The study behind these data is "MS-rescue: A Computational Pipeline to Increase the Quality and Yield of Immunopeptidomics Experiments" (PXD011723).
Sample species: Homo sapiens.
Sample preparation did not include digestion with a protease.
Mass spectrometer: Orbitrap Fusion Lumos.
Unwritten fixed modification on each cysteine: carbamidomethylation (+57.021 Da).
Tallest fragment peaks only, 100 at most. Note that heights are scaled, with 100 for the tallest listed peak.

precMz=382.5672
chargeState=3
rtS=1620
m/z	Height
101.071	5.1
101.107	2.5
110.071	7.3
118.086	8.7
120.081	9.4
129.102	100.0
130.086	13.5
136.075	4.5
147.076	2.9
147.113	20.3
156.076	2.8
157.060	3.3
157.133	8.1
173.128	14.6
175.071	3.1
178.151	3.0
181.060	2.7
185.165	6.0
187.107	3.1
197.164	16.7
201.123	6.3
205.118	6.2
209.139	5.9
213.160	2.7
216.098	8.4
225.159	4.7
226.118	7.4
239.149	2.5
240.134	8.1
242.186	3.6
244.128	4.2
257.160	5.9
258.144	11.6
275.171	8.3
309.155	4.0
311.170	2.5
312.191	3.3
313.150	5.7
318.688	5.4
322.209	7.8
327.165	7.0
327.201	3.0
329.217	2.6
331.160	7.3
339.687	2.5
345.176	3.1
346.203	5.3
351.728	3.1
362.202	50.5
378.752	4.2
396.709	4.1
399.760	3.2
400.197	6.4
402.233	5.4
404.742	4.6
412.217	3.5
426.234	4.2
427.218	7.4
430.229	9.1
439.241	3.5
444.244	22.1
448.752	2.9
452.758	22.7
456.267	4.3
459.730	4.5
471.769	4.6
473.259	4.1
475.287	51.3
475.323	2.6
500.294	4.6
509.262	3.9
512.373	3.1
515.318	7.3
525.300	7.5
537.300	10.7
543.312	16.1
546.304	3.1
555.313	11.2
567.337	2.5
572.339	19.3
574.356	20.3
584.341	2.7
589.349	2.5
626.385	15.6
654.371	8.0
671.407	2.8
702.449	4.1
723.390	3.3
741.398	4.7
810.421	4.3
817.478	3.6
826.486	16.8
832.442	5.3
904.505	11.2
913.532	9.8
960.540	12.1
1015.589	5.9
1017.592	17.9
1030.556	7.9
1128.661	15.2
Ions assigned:
* 147.11 = y1
* 275.17 = y2
* 362.20 = y3
* 475.29 = y4
* 574.36 = y5
* 702.45 = y6
* 351.73 = y6(2+)
* 817.48 = y7
* 904.51 = y8
* 452.76 = y8(2+)
* 1017.59 = y9
* 242.19 = b2
* 329.22 = b3
* 444.24 = b4
* 572.34 = b5
* 671.41 = b6
* 500.29 = b9(2+)
* 129.10 = y1-18
* 130.09 = y1-17
* 257.16 = y2-18
* 258.14 = y2-17
* 345.18 = y3-17
* 225.16 = b2-17
* 312.19 = b3-17
* 426.23 = b4-18
* 427.22 = b4-17
* 555.31 = b5-17
* 327.20 = b6-18(2+)
* 101.11 = a1
* 313.15 = int. SDK-18
* 331.16 = int. SDK
* 430.23 = int. SDKV
* 101.07 = imm(Q)
Putative peptide: KISDKVISQK
ID confidence: 99%
Mods: none; Matched intensity: 53%; Bonds covered: 9 of 9; Taxon: Homo sapiens; Order not fixed by the main ion series: none